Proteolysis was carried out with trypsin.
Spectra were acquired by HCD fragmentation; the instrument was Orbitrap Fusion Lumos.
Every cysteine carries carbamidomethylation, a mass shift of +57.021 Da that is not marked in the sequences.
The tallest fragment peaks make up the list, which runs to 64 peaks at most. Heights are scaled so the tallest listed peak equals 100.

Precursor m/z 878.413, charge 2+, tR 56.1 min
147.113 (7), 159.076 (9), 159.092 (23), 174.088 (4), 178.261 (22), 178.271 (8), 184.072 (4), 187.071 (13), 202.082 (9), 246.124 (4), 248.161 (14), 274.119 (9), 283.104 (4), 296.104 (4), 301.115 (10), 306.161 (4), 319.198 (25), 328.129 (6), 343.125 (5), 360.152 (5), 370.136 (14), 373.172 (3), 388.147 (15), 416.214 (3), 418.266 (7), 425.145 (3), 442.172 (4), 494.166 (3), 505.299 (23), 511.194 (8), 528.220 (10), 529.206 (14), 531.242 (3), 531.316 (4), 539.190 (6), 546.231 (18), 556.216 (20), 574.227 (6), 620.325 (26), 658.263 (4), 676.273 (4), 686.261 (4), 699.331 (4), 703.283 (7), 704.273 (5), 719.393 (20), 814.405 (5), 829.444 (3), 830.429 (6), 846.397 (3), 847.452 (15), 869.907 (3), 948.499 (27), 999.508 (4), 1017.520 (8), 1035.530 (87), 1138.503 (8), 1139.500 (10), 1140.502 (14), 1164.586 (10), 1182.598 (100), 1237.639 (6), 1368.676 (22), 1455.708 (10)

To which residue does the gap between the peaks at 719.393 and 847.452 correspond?
The step is 128.059; glutamine (Q) has residue mass 128.059 and matches it.

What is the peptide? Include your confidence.
GENSWFSTQVDSVATK
P(correct): 0.99
Alternatives: none

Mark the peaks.
147.11: y1; 159.08: a2; 159.09: immonium W; 174.09: internal NS-CO; 184.07: internal NS-H2O; 187.07: b2; 202.08: internal NS; 246.12: internal SW-CO; 248.16: y2; 274.12: internal SW; 283.10: b3-H2O; 301.12: b3; 319.20: y3; 360.15: a4; 370.14: b4-H2O; 373.17: internal DSVA; 388.15: b4; 416.21: internal STQV; 418.27: y4; 505.30: y5; 546.23: a5; 556.22: b5-H2O; 574.23: b5; 620.33: y6; 703.28: b6-H2O; 704.27: b6-NH3; 719.39: y7; 829.44: y8-H2O; 830.43: y8-NH3; 847.45: y8; 869.91: precursor-NH3^2; 948.50: y9; 1017.52: y10-H2O; 1035.53: y10; 1164.59: y11-H2O; 1182.60: y11; 1368.68: y12; 1455.71: y13

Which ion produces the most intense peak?
The ion at m/z 1182.598 is y11, corresponding to the last 11 residues (FSTQVDSVATK), charge 1+.

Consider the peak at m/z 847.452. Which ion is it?
The signal at m/z 847.452 is annotated y8: the last 8 residues (QVDSVATK), charge 1+.

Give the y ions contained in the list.
y1, y2, y3, y4, y5, y6, y7, y8, y9, y10, y11, y12 and y13.

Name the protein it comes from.
Amino acid transporter heavy chain SLC3A2 (SLC3A2, A0A2I3N0V4, Papio anubis), residues 284 to 299.